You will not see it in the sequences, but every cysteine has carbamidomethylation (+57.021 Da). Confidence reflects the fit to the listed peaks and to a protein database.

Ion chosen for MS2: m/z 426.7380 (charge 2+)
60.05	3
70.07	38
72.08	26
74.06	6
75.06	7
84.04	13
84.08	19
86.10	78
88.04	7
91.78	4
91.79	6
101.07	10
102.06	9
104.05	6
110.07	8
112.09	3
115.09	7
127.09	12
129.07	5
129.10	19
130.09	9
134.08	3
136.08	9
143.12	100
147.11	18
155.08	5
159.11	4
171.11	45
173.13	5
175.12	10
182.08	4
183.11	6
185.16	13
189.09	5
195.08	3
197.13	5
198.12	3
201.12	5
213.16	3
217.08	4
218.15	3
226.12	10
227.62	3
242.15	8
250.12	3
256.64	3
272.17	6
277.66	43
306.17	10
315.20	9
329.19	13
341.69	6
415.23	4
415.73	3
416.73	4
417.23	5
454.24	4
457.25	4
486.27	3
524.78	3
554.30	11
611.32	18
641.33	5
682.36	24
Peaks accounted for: 175.12 y1 +R; 272.17 y2 +P; 329.19 y3 +G; 457.25 y4 +Q; 554.30 y5 +P; 277.66 y5^2; 611.32 y6 +G; 306.17 y6^2; 682.36 y7 +A; 341.69 y7^2; 171.11 b2 +GI; 242.15 b3 +A; 143.12 a2; 127.09 internal GP-CO; 129.07 internal AG; 155.08 internal GP; 198.12 internal PQ-CO; 226.12 internal PQ; 70.07 Imm-P; 84.04 Imm-Q-NH3; 86.10 Imm-L/I; 101.07 Imm-Q; 112.09 Imm-R-NH3
Best match: GIAGPQGPR - 0.99
Formula: C36H61N13O11
Error: +0.1 ppm
Bond coverage: 7 of 8
From protein: Collagen alpha-1(II) chain (Col2a1, P28481)
Location: 1107-1115
Species: Mus musculus

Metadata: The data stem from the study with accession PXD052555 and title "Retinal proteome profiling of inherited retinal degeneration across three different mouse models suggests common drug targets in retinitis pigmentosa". The sample was prepared from Mus musculus. Sample conditions: material: retina; genotype: wild type; health: healthy; time: postnatal day 38; setting: dark rearing to postnatal day 28, then cyclic light rearing for 9 days; sex: female. Digestion was done with trypsin. The instrument was Q Exactive, and the fragmentation method was HCD.